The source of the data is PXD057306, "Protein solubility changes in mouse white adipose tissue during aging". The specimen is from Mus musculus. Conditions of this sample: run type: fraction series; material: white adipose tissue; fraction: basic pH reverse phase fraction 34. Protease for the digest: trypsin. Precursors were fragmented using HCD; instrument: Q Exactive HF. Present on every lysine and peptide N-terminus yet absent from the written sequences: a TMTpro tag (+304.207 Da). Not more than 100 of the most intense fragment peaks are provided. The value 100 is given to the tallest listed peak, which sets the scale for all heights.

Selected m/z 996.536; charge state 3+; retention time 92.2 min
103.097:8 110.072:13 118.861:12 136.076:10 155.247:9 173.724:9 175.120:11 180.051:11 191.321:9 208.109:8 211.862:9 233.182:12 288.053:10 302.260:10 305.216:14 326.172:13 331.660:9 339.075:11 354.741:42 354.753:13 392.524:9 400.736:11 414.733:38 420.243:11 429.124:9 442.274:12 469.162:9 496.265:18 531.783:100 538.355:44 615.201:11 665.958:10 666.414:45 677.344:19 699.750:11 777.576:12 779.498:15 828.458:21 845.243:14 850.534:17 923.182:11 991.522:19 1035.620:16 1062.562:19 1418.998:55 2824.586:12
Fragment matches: immonium H (110.072); immonium Y (136.076); whole tag (305.216); b5++ (414.733); b1 (442.274); b6++ (496.265); b7++ (531.783); y2 (538.355); y3 (666.414); b9++ (677.344); y4 (779.498); b5 (828.458); y5 (850.534); b6 (991.522); y7 (1035.620); b7 (1062.562)
First choice: HVDTAYAYQVEEEIGQAIQSK
Reliability: 99%
Modified residues: only the fixed ones
Share of listed intensity explained: 52%
Measured neutral mass: 2986.586 Da